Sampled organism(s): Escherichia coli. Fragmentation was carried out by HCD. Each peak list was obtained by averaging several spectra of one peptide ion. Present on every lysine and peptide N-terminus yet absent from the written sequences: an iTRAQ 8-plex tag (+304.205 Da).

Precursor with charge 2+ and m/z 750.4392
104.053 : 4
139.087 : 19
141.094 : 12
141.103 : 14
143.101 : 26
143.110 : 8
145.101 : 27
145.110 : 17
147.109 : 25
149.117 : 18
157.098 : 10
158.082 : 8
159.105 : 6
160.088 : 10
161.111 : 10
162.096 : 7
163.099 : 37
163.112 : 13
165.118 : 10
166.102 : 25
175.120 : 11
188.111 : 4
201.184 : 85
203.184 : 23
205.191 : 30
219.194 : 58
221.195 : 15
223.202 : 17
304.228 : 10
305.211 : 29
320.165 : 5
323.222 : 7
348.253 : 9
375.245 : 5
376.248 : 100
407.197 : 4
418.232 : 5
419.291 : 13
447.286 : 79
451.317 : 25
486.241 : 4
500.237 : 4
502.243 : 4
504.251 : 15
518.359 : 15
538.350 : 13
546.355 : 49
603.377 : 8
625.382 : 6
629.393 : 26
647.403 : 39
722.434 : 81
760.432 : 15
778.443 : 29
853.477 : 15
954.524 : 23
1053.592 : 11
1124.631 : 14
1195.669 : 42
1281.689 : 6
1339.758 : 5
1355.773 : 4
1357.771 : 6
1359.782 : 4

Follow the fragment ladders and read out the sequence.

Neutral precursor mass: 1498.864 Da, from m/z 750.4392 at charge 2+.

y ladder from the C-terminus, baseline water + proton = 19.018:
y1 451.317: +432.299 = K(+304.21)
y2 538.350: +87.033 = S
y3 625.382: +87.032 = S
y4 722.434: +97.052 = P
y5 853.477: +131.043 = M
y6 954.524: +101.047 = T
y7 1053.592: +99.068 = V
y8 1124.631: +71.039 = A
MH+ minus the last y ion: 375.24 = A with the terminal +304.21

From a start of one proton (1.007), the b ions read from the N-terminal end:
b1 376.248: +375.241 = A with the terminal +304.21
b2 447.286: +71.038 = A
b3 546.355: +99.069 = V
b4 647.403: +101.048 = T
b5 778.443: +131.040 = M

Answer: the peptide is AAVTMPSSK, with calculated mass 1498.864 Da.

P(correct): 0.99
Explained peaks: {"104.053": "imm M", "305.211": "cleaved tag", "348.253": "a1", "376.248": "b1", "418.232": "y5-H2O^2", "419.291": "a2", "447.286": "b2", "451.317": "y1", "518.359": "a3", "538.350": "y2", "546.355": "b3", "625.382": "y3", "629.393": "b4-H2O", "647.403": "b4", "722.434": "y4", "760.432": "b5-H2O", "778.443": "b5", "853.477": "y5", "954.524": "y6", "1053.592": "y7", "1124.631": "y8"}